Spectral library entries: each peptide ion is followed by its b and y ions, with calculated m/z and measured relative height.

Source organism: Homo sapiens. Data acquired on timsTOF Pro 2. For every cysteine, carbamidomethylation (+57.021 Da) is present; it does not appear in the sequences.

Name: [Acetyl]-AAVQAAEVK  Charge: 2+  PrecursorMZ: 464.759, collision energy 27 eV
• 446.261 → 83 y4
• 483.256 → 100 b5
• 517.298 → 83 y5
• 554.293 → 55 b6
• 645.357 → 40 y6
• 744.425 → 57 y7
• 815.462 → 34 y8

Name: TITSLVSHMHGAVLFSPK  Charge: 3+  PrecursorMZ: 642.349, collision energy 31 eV
• 331.198 → 59 y3
• 478.266 → 93 y4
• 591.350 → 71 y5
• 612.321 → 35 y11++
• 618.314 → 72 b12++
• 690.419 → 47 y6
• 705.372 → 100 y13++
• 761.914 → 64 y14++
• 805.430 → 59 y15++
• 818.477 → 42 y8
• 855.953 → 95 y16++
• 912.495 → 36 y17++
• 1086.576 → 24 y10
• 1310.667 → 45 y12

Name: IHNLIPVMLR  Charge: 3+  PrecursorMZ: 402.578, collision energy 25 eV
• 365.193 → 64 b3
• 419.243 → 37 y3
• 478.277 → 49 b4
• 478.292 → 60 y8++
• 518.312 → 37 y4
• 591.361 → 26 b5
• 615.365 → 100 y5
• 728.449 → 51 y6

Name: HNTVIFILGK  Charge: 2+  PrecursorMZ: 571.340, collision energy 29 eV
• 204.134 → 5 y2
• 252.109 → 64 b2
• 317.218 → 44 y3
• 452.225 → 28 b4
• 565.309 → 32 b5
• 577.371 → 57 y5
• 690.455 → 39 y6
• 712.378 → 48 b6
• 825.462 → 57 b7
• 890.571 → 54 y8
• 938.546 → 45 b8
• 995.567 → 34 b9
• 1004.614 → 100 y9

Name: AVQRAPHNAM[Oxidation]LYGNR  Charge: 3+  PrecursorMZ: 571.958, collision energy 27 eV
• 299.171 → 68 b3
• 455.272 → 50 b4
• 477.727 → 100 y8++
• 708.352 → 79 y12++
• 770.378 → 34 b14++
• 840.403 → 44 y7
• 874.464 → 44 b8
• 945.501 → 29 b9

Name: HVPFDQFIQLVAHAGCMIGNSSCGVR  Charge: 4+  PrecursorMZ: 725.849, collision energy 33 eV
• 390.177 → 100 y7++
• 436.208 → 75 b7++
• 556.780 → 79 b9++
• 578.271 → 33 y5
• 596.283 → 39 b5
• 613.322 → 52 b10++
• 649.276 → 52 y12++
• 665.304 → 80 y6
• 724.341 → 55 b6
• 753.324 → 73 y14++
• 779.346 → 71 y7
• 802.423 → 59 b14++
• 830.933 → 54 b15++
• 836.368 → 66 y8
• 838.377 → 55 y16++
• 871.410 → 57 b7
• 894.919 → 73 y17++
• 910.949 → 57 b16++
• 958.948 → 97 y18++
• 976.469 → 44 b17++
• 984.494 → 49 b8
• 1033.011 → 54 b18++
• 1210.567 → 52 y22++
• 1368.582 → 7 y13
• 1660.859 → 6 b15

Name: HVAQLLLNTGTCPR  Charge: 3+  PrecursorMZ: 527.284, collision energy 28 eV
• 272.172 → 77 y2
• 432.202 → 100 y3
• 436.230 → 64 b4
• 533.250 → 78 y4
• 549.314 → 73 b5
• 590.271 → 52 y5
• 662.398 → 20 b6
• 775.482 → 46 b7
• 805.362 → 38 y7
• 918.446 → 39 y8
• 1031.530 → 8 y9